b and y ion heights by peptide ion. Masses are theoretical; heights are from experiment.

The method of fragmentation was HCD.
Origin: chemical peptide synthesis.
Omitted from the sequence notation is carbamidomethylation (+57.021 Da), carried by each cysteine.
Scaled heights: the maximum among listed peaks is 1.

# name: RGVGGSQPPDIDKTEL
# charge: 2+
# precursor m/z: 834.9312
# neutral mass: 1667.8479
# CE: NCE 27
Ion m/z;rel_int;label
261.145;0.010;y2
313.198;0.030;b3
362.192;0.060;y3
370.220;0.010;b4
427.241;0.020;b5
476.236;0.030;b10^2+
490.287;0.160;y4
514.273;0.070;b6
532.778;0.030;b11^2+
590.291;0.010;b12^2+
605.314;0.130;y5
642.332;1.000;b7
654.339;0.070;b13^2+
704.863;0.630;b14^2+
718.398;0.100;y6
739.385;0.090;b8
769.384;0.700;b15^2+
930.478;0.040;y8
951.464;0.420;b10
1027.531;0.280;y9
1064.548;0.250;b11
1179.575;0.370;b12
1307.670;0.120;b13
//

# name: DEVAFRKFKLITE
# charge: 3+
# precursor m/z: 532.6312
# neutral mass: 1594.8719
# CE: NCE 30
Ion m/z;rel_int;label
148.060;0.280;y1
245.077;1.000;b2
249.108;0.350;y2
344.145;0.100;b3
362.192;0.030;y3
415.182;0.020;b4
475.276;0.010;y4
517.821;0.050;y8^2+
561.309;0.020;b9^2+
591.356;0.120;y9^2+
626.874;0.600;y10^2+
674.393;0.070;b11^2+
676.408;0.700;y11^2+
724.917;0.070;b12^2+
740.930;0.030;y12^2+
750.440;0.010;y6
//

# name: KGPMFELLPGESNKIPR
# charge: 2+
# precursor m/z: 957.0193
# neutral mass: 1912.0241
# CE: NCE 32
Ion m/z;rel_int;label
175.119;0.030;y1
272.172;0.130;y2
385.256;0.020;y3
414.217;0.030;b4
499.275;0.010;y9^2+
513.351;0.010;y4
561.285;0.060;b5
690.328;0.070;b6
714.426;0.080;y6
803.412;0.120;b7
821.437;0.020;b15^2+
864.461;0.080;y15^2+
892.972;0.080;y16^2+
900.490;0.050;y8
916.496;0.260;b8
997.543;1.000;y9
1110.627;0.210;y10
1199.613;0.010;b11
1223.711;0.140;y11
1352.753;0.130;y12
1499.822;0.080;y13
1630.862;0.020;y14
1641.867;0.010;b15
1784.936;0.010;y16
//

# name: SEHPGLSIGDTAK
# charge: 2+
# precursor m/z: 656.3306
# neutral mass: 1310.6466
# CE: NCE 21
Ion m/z;rel_int;label
147.113;0.050;y1
217.082;0.020;b2
218.150;0.020;y2
319.198;0.130;y3
354.141;1.000;b3
451.194;0.020;b4
479.764;0.060;y10^2+
491.246;0.030;y5
508.215;0.020;b5
548.293;0.880;y11^2+
604.330;0.030;y6
612.815;0.010;y12^2+
621.299;0.070;b6
691.362;0.080;y7
708.331;0.020;b7
861.468;0.050;y9
958.520;0.900;y10
993.464;0.090;b10
1094.511;0.010;b11
1095.579;0.020;y11
1165.548;0.030;b12
//

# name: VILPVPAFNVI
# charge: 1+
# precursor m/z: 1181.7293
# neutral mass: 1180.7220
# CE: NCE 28
Ion m/z;rel_int;label
213.160;0.030;b2
326.244;0.070;b3
423.297;0.080;b4
522.365;0.050;b5
660.372;1.000;y6
837.523;0.050;b8
856.493;0.390;y8
951.566;0.070;b9
969.577;0.180;y9
1050.635;0.080;b10
//

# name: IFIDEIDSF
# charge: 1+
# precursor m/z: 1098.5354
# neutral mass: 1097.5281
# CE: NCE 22
Ion m/z;rel_int;label
261.160;0.100;b2
368.145;0.030;y3
374.244;0.080;b3
481.229;0.050;y4
489.271;0.130;b4
610.272;0.070;y5
618.313;1.000;b5
725.299;0.100;y6
731.397;0.740;b6
838.383;0.120;y7
846.424;0.660;b7
933.456;0.430;b8
985.451;0.020;y8
//

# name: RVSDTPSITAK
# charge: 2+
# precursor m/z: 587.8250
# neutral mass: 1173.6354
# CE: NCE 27
Ion m/z;rel_int;label
218.150;0.600;y2
319.198;0.800;y3
458.236;1.000;b4
479.254;0.400;b9^2+
559.283;0.400;b5
717.414;0.800;y7
743.368;0.600;b7
856.452;1.000;b8
957.500;0.800;b9
1028.537;0.800;b10
//